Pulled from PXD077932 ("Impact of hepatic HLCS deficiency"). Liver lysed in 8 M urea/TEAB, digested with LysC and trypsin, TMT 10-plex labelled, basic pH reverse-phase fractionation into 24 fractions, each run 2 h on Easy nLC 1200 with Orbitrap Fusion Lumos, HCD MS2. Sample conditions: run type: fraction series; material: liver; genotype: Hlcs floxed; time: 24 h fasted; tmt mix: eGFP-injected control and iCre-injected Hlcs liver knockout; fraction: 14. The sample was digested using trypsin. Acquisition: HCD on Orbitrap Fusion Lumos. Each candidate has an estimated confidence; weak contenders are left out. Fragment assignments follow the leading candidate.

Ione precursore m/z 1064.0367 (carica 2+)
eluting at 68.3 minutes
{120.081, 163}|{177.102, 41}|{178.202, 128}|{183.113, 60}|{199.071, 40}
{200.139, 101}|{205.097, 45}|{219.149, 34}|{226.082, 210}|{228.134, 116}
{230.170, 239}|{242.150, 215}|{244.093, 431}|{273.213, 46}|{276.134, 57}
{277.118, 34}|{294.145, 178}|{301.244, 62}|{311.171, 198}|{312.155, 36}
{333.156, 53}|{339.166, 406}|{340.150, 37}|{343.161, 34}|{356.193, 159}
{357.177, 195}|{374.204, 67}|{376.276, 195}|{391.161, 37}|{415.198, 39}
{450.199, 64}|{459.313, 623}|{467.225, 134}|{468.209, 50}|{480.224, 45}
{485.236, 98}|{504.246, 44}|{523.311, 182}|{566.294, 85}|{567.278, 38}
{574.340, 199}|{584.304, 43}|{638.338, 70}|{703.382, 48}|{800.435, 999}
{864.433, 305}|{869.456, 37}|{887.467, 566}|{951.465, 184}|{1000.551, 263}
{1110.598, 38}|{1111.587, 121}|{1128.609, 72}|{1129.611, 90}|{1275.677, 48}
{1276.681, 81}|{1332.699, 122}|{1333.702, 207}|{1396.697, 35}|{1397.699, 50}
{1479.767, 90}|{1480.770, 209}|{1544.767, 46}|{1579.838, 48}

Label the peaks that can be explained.
imm. F 120.081, b2-H2O 226.082, whole tag 230.170, b2 244.093, int GFQ 333.156, b3-H2O 339.166, b3-NH3 340.150, int NLQ 356.193, b3 357.177, y1 376.276, y2-CH4SO 459.313, b4-H2O 467.225, b4-NH3 468.209, int FGFQ 480.224, b4 485.236, y2 523.311, b5-H2O 566.294, b5-NH3 567.278, y3-CH4SO 574.340, b5 584.304, y3 638.338, y4-CH4SO 703.382, y5-CH4SO 800.435, y5 864.433, y6-CH4SO 887.467, y6 951.465, y7-CH4SO 1000.551, y8-CH4SO 1128.609, y8-CH4SO isotope 1129.611, y9-CH4SO 1275.677, y10-CH4SO 1332.699, y10 1396.697, y10 isotope 1397.699, y11-CH4SO 1479.767

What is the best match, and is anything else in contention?
- ENLQVFGFQLSPEDM[Oxidation]K[TMT6plex] (prob. 0.99)

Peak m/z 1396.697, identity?
Assignment for m/z 1396.697: y10, i.e. the last 10 residues (GFQLSPEDMK), charge 1+.

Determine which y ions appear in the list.
y1, y2, y3, y5, y6 and y10.

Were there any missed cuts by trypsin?
Missed sites: 0.

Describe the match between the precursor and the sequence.
The deviation from the calculated m/z of 1064.0351 is +1.5 ppm.